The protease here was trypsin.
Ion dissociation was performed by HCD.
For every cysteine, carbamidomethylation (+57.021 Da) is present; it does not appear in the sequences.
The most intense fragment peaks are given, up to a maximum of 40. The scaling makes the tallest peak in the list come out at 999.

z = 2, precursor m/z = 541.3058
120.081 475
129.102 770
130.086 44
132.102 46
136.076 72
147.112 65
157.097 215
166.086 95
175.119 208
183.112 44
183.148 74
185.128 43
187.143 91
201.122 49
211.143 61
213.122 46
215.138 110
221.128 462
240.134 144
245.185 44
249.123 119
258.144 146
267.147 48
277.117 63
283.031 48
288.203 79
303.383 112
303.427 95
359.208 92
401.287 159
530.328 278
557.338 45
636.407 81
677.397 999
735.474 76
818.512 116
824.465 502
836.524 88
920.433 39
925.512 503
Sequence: GVTFFELIR, 99%
Formula: C52H80N12O13
Precursor error: +0.2 ppm
Share of listed intensity explained: 76%
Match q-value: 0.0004
Order taken from the database: G1-V2
Ions assigned:
120.081 475 immonium F
129.102 770 a2
130.086 44 ?
132.102 46 ?
136.076 72 ?
147.112 65 ?
157.097 215 b2
166.086 95 ?
175.119 208 y1
183.112 44 internal VT-H2O
183.148 74 ?
185.128 43 ?
187.143 91 ?
201.122 49 internal VT
211.143 61 ?
213.122 46 ?
215.138 110 ?
221.128 462 internal TF-CO
240.134 144 b3-H2O
245.185 44 ?
249.123 119 internal TF
258.144 146 b3
267.147 48 ?
277.117 63 internal FE
283.031 48 ?
288.203 79 y2
303.383 112 ?
303.427 95 ?
359.208 92 ?
401.287 159 y3
530.328 278 y4
557.338 45 ?
636.407 81 ?
677.397 999 y5
735.474 76 ?
818.512 116 ?
824.465 502 y6
836.524 88 ?
920.433 39 ?
925.512 503 y7